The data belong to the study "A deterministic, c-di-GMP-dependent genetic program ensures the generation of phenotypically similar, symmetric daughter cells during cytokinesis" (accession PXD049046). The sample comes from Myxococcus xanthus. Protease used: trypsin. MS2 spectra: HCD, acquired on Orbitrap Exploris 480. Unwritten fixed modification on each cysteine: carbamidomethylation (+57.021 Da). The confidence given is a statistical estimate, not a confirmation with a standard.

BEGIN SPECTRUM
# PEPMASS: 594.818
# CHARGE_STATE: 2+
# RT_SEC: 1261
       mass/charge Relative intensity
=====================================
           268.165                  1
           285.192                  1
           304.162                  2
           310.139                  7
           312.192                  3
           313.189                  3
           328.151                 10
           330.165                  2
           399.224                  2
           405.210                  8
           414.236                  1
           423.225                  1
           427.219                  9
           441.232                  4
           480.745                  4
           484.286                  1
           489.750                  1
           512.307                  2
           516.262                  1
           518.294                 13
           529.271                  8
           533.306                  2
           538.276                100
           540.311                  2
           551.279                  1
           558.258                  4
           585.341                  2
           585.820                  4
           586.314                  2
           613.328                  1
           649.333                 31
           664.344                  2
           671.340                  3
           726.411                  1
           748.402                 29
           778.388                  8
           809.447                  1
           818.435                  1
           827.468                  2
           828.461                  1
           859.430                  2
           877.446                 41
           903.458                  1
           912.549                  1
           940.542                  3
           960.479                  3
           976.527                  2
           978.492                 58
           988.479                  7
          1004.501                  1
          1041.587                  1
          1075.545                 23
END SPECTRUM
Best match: IPTEVMLTER
Posterior probability: 99%
Mods: none
Chemical formula: C51H89N13O17S
Calculated monoisotopic mass: 1187.6220 Da
Cleavages seen: 8 of 9
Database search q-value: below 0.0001
Precursor neutral mass: 1187.621 Da
Residues whose order the peaks leave open: E9-R10
Ion assignments: y9^2 at 538.276; y8 at 978.492; y7 at 877.446; y5 at 649.333; y6 at 748.402; y9 at 1075.545; y4 at 518.294; internal PTE at 328.151; internal PTEV at 427.219; y9-18^2 at 529.271; y3 at 405.210; internal PTE-18 at 310.139; y8-18^2 at 480.745; b4 at 441.232; internal PTEVM at 558.258; y8-18 at 960.479; b6 at 671.340; b3 at 312.192; y2 at 304.162; internal TEV at 330.165; y7-18 at 859.430; b4-18 at 423.225; y8^2 at 489.750